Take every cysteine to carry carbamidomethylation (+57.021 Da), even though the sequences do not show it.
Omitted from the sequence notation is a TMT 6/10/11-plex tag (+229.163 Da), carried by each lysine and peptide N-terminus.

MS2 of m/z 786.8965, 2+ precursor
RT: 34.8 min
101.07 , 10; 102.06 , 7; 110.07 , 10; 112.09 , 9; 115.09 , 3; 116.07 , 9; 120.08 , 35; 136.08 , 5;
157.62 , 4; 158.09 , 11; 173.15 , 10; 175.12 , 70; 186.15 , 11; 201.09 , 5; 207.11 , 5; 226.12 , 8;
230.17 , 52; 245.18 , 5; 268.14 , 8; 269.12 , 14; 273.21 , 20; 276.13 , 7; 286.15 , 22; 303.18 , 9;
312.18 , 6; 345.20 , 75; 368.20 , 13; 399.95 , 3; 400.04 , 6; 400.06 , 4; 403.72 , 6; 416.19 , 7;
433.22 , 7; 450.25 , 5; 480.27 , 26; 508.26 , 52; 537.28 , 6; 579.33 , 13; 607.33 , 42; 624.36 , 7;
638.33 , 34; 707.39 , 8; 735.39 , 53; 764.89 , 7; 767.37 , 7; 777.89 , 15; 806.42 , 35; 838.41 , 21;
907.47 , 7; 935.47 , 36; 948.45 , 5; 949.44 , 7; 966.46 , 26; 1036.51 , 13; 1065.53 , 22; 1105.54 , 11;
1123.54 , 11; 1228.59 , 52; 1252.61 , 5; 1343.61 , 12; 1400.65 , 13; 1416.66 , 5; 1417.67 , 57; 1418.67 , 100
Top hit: DYVQAETSFQR
Estimated confidence: 0.99
Theoretical neutral mass: 1571.7783 Da
Precursor error: +0.1 ppm
Matched intensity: 70%
Cleavages seen: 10 of 10
Observed mass: 1571.778 Da
Interpreted peaks: 101.07: Imm-Q, 102.06: Imm-E, 112.09: Imm-R-NH3, 120.08: Imm-F, 136.08: Imm-Y, 158.09: y1-NH3, 175.12: y1, 201.09: internal AE, 230.17: tag ion, 276.13: internal FQ, 286.15: y2-NH3, 303.18: y2, 345.20: b1, 433.22: y3-NH3, 450.25: y3, 480.27: a2, 508.26: b2, 537.28: y4, 579.33: a3, 607.33: b3, 638.33: y5, 707.39: a4, 735.39: b4, 767.37: y6, 777.89: precursor-H2O++, 806.42: b5, 838.41: y7, 907.47: a6, 935.47: b6, 948.45: y8-H2O, 949.44: y8-NH3, 966.46: y8, 1036.51: b7, 1065.53: y9, 1105.54: b8-H2O, 1123.54: b8, 1228.59: y10, 1252.61: b9-H2O

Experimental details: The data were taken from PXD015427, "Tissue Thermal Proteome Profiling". Taxonomy: Rattus norvegicus. The digestion used trypsin. Data were collected with HCD fragmentation on Q Exactive.